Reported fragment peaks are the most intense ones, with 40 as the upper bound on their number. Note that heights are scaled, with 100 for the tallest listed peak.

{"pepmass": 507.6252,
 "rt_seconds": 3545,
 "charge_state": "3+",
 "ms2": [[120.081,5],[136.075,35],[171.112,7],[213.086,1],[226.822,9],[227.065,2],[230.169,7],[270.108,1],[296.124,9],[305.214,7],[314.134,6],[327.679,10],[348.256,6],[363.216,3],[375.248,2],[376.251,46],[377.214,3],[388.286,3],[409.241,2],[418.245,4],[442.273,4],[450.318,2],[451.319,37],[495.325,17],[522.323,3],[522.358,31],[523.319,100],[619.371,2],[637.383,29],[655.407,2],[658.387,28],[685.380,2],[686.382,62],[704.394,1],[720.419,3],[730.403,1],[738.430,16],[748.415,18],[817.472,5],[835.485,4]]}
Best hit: [TMTpro]-AFYPTDAK[TMTpro]
Conf.: 0.99
Could also be: none
Formula: C59[13C]14H111N11[15N]4O19
Share of listed intensity explained: 84%
Bonds covered: 7 of 7
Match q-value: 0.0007
Neutral mass: 1519.854 Da
Residues whose order the peaks leave open: none
Annotated peaks: Imm-F 120.081, Imm-Y 136.075, int PTD-H2O 296.124, intact tag 305.214, int PTD 314.134, a1 348.256, b1 376.251, y5-H2O(2+) 409.241, y5(2+) 418.245, y1 451.319, a2 495.325, y2 522.358, b2 523.319, y3-H2O 619.371, y3 637.383, a3 658.387, b3 686.382, y4-H2O 720.419, y4 738.430, y5-H2O 817.472, y5 835.485

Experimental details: Digestion enzyme: trypsin. Instrument | Orbitrap Fusion Lumos.